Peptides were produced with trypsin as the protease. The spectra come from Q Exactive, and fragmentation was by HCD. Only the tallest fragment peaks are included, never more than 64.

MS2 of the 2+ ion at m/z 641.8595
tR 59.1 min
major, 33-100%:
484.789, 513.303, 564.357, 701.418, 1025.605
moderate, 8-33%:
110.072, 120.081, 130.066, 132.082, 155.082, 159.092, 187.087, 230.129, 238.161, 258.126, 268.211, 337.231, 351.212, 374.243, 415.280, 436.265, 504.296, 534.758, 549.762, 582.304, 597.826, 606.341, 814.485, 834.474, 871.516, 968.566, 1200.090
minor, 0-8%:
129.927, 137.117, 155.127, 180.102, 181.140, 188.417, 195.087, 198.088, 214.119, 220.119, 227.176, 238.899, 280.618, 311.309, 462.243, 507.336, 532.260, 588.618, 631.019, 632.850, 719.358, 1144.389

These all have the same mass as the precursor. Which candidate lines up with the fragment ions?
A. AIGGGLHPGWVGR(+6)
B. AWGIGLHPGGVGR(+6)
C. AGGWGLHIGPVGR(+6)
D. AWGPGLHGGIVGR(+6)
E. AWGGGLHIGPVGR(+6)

Option D: AWGPGLHGGIVGR(+6).

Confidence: high
Annotated peaks: {"immonium H": 110.072, "int GP": 155.082, "immonium W": 159.092, "y1": 181.140, "int HG": 195.087, "a2": 230.129, "y2": 238.161, "b2": 258.126, "y3": 337.231, "y7++": 351.212, "y9++": 436.265, "y10++": 484.789, "y5": 507.336, "y11++": 513.303, "y6": 564.357, "b6": 582.304, "y12-NH3++": 597.826, "y12++": 606.341, "parent-H2O++": 632.850, "y7": 701.418, "b7": 719.358, "y9": 871.516, "y10": 968.566, "y11": 1025.605}